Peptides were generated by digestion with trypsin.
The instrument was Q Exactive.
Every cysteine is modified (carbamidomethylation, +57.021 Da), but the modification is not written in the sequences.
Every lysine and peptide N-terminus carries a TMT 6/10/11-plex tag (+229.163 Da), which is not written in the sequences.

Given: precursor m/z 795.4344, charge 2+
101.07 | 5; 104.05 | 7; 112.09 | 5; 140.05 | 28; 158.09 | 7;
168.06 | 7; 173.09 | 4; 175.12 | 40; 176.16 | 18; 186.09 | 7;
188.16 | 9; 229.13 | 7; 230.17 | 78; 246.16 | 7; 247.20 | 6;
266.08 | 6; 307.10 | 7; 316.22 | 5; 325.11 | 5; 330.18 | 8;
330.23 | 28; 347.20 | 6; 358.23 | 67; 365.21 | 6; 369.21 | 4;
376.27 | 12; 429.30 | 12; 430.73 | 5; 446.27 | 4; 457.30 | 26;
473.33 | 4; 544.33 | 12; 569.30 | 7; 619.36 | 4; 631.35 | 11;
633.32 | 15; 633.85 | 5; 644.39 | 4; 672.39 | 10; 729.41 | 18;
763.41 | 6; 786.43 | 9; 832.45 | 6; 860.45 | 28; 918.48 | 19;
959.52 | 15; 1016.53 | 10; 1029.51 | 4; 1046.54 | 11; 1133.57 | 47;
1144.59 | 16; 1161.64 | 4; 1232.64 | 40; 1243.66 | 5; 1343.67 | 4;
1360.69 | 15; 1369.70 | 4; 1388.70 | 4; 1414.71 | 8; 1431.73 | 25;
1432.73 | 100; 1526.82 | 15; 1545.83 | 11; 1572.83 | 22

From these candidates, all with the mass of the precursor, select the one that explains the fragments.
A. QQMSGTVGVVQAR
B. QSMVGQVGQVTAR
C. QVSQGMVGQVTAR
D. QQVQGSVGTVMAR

Answer: C

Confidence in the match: confident
Fragment matches:
  230.17 tag ion
  358.23 b1
  1133.57 y11
  175.12 y1
  1232.64 y12
  860.45 b6
  330.23 a1
  457.30 b2
  918.48 y9
  729.41 b5
  1144.59 b9
  959.52 b7
  544.33 b3
  429.30 a2
  631.35 y6
  1046.54 y10
  672.39 b4
  1016.53 b8
  786.43 precursor-H2O^2+
  330.18 y3-NH3
  158.09 y1-NH3
  246.16 y2
  186.09 internal QG
  104.05 imm M
  229.13 y2-NH3
  832.45 a6
  347.20 y3
  1243.66 b10
  112.09 imm R-NH3
  101.07 imm Q
  644.39 a4
  446.27 y4
  173.09 internal TA
  1029.51 y10-NH3